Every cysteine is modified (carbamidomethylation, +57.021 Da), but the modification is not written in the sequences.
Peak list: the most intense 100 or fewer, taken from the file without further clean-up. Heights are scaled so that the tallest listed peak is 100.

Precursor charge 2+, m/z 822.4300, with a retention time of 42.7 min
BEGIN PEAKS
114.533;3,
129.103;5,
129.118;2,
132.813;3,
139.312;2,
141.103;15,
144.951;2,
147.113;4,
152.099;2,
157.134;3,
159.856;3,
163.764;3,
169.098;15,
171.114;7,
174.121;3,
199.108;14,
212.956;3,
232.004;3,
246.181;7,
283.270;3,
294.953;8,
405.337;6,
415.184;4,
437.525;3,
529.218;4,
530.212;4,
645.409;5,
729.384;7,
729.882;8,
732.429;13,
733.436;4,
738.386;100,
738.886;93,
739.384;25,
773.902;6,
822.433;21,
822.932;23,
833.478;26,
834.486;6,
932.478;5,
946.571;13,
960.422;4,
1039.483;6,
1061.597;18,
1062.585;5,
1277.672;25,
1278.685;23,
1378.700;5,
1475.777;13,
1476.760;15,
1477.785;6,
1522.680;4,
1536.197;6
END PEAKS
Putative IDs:
  PAPTSEDLTSATNIVK [high, 99%]
Chemical formula: C70H118N18O27 | Calculated mass: 1642.8414 Da | Error: +2.5 ppm | Bonds covered: 11 of 15 | Organism: Homo sapiens | Observed mass: 1642.845 Da
Peak annotations: 129.103 y1-H2O, 141.103 a2, 147.113 y1, 169.098 b2, 171.114 int. PT-CO, 199.108 int. PT, 246.181 y2, 415.184 int. PTSE, 530.212 int. PTSED, 645.409 y6, 729.384 y14-H2O++, 729.882 y14-NH3++, 732.429 y7, 733.436 y7 iso1, 738.386 y14++, 738.886 y14++ iso1, 739.384 y14++ iso2, 773.902 y15++, 822.433 parent++, 822.932 parent++ iso1, 833.478 y8, 834.486 y8 iso1, 946.571 y9, 1061.597 y10, 1277.672 y12, 1278.685 y12 iso1, 1378.700 y13, 1475.777 y14

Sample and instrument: The sample was obtained from Homo sapiens. MS/MS fragmentation: HCD.